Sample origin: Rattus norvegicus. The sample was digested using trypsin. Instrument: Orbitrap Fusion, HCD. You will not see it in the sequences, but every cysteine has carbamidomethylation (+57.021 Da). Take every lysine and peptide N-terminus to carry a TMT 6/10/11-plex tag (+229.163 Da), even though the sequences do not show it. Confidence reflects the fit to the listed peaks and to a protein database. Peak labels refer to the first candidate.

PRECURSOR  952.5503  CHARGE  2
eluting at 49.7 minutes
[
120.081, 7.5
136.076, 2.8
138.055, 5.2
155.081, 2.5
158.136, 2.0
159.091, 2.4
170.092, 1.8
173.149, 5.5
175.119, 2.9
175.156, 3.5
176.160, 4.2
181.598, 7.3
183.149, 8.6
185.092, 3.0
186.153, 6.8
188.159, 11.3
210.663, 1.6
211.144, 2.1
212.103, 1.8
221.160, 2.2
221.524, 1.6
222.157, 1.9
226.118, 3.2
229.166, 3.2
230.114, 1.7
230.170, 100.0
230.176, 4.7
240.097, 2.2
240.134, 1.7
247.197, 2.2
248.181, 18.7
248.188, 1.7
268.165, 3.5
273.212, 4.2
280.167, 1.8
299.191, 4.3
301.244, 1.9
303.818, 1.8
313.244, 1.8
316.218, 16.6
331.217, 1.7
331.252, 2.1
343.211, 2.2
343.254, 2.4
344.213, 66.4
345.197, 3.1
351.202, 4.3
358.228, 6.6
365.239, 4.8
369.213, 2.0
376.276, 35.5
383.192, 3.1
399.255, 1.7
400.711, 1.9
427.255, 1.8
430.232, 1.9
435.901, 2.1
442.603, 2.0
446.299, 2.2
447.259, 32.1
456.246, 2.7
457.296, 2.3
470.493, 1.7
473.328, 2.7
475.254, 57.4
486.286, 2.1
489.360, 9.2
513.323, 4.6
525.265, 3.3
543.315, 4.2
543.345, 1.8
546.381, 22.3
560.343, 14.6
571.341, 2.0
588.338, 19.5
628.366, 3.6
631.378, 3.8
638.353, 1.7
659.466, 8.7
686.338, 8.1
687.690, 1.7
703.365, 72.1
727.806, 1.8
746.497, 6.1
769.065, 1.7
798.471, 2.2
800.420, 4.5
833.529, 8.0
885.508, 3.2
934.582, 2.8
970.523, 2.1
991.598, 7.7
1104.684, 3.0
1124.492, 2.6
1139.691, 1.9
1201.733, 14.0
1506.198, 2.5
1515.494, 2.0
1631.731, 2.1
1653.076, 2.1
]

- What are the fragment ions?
  376.276 -> y1 +K | 489.360 -> y2 +L | 546.381 -> y3 +G | 659.466 -> y4 +L | 746.497 -> y5 +S | 833.529 -> y6 +S | 934.582 -> y7 +T | 991.598 -> y8 +G | 1104.684 -> y9 +L | 1201.733 -> y10 +P | 344.213 -> b1 +N | 475.254 -> b2 +M | 588.338 -> b3 +I | 703.365 -> b4 +D | 800.420 -> b5 +P | 970.523 -> b7 +LG | 686.338 -> b4-NH3 | 316.218 -> a1 | 447.259 -> a2 | 560.343 -> a3 | 183.149 -> PL-CO internal | 211.144 -> PL internal | 268.165 -> PLG internal | 369.213 -> PLGT internal | 383.192 -> DPLG internal | 456.246 -> PLGTS internal | 230.170 -> tag ion

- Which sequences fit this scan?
  - NMIDPLGTSSLGLK (prob. 99%)

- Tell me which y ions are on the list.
  y1, y2, y3, y4, y5, y6, y7, y8, y9 and y10.

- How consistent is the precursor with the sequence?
  The deviation from the calculated m/z of 952.5500 is +0.3 ppm.

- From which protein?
  Sodium- and chloride-dependent glycine transporter 2 (Slc6a5, P58295), residues 774 to 787.